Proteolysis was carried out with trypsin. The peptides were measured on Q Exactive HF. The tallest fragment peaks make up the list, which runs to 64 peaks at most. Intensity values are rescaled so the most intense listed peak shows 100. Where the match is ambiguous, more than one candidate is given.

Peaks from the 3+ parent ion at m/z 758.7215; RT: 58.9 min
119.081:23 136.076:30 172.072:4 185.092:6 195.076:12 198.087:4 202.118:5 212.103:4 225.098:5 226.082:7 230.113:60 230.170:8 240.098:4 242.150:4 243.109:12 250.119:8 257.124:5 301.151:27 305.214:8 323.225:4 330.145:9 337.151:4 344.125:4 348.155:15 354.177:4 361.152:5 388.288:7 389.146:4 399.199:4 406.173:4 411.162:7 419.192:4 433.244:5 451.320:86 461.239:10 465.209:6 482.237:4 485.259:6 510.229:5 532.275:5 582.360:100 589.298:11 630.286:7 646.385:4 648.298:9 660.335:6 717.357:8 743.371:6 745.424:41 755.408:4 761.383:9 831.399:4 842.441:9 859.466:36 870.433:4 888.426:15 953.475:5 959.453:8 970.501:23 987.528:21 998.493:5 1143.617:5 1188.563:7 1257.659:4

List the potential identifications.
TQAPSYLQQNGVQNYMK[TMTpro]
Est. probability: 0.99

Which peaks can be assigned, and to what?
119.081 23 unassigned
136.076 30 Imm-Y
172.072 4 int(NG)
185.092 6 int(PS)
195.076 12 unassigned
198.087 4 unassigned
202.118 5 a2
212.103 4 b2-H2O
225.098 5 unassigned
226.082 7 unassigned
230.113 60 b2
230.170 8 unassigned
240.098 4 unassigned
242.150 4 int(LQ)
243.109 12 int(QN)
250.119 8 unassigned
257.124 5 int(QQ)
301.151 27 b3
305.214 8 whole tag
323.225 4 unassigned
330.145 9 int(PSY-H2O)
337.151 4 unassigned
344.125 4 unassigned
348.155 15 int(PSY)
354.177 4 unassigned
361.152 5 unassigned
388.288 7 unassigned
389.146 4 unassigned
399.199 4 int(QNGV)
406.173 4 int(QNY)
411.162 7 unassigned
419.192 4 int(APSY)
433.244 5 unassigned
451.320 86 y1
461.239 10 int(PSYL)
465.209 6 unassigned
482.237 4 unassigned
485.259 6 unassigned
510.229 5 unassigned
532.275 5 unassigned
582.360 100 y2
589.298 11 int(PSYLQ)
630.286 7 b6-H2O
646.385 4 unassigned
648.298 9 b6
660.335 6 unassigned
717.357 8 int(PSYLQQ)
743.371 6 b7-H2O
745.424 41 y3
755.408 4 unassigned
761.383 9 b7
831.399 4 unassigned
842.441 9 y4-NH3
859.466 36 y4
870.433 4 unassigned
888.426 15 unassigned
953.475 5 unassigned
959.453 8 unassigned
970.501 23 y5-NH3
987.528 21 y5
998.493 5 unassigned
1143.617 5 y7
1188.563 7 b11
1257.659 4 y8

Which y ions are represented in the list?
y1, y2, y3, y4, y5, y7 and y8.